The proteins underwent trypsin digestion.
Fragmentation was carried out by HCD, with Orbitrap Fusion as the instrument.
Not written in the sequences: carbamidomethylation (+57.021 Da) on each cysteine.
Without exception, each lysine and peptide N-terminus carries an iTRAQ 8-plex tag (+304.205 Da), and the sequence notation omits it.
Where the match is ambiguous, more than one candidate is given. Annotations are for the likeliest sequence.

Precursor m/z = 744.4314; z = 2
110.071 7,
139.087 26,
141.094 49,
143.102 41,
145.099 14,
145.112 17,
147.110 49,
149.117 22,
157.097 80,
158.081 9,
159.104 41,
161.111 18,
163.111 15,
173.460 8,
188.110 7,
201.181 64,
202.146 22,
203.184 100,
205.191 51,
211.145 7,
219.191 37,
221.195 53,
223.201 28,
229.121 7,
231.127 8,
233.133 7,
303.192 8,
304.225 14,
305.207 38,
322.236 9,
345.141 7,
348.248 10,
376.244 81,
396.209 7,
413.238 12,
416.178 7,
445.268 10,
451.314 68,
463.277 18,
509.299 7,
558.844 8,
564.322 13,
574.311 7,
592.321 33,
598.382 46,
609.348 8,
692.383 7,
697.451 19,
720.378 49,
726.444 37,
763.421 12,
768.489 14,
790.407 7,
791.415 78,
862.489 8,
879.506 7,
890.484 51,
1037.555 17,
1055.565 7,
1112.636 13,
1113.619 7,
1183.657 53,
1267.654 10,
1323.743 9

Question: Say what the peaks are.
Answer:
- y1 +K, 451.314
- y2 +F, 598.382
- y3 +V, 697.451
- y4 +A, 768.489
- b1 +A, 376.244
- b2 +S, 463.277
- b3 +E, 592.321
- b4 +Q, 720.378
- b5 +A, 791.415
- b6 +V, 890.484
- b7 +F, 1037.555
- b2-H2O, 445.268
- b3-H2O, 574.311
- a1, 348.248
- a3, 564.322
- a4, 692.383
- a5, 763.421
- a6, 862.489
- int SEQ, 345.141
- int SEQA, 416.178

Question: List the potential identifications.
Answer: ASEQAVFK - very strong, 99%

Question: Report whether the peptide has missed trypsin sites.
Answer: There are none.

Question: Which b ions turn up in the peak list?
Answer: b1, b2, b3, b4, b5, b6 and b7.

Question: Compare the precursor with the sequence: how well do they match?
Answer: Error in ppm: -8.2 (calculated m/z 744.4375).

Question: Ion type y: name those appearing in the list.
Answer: y1, y2, y3 and y4.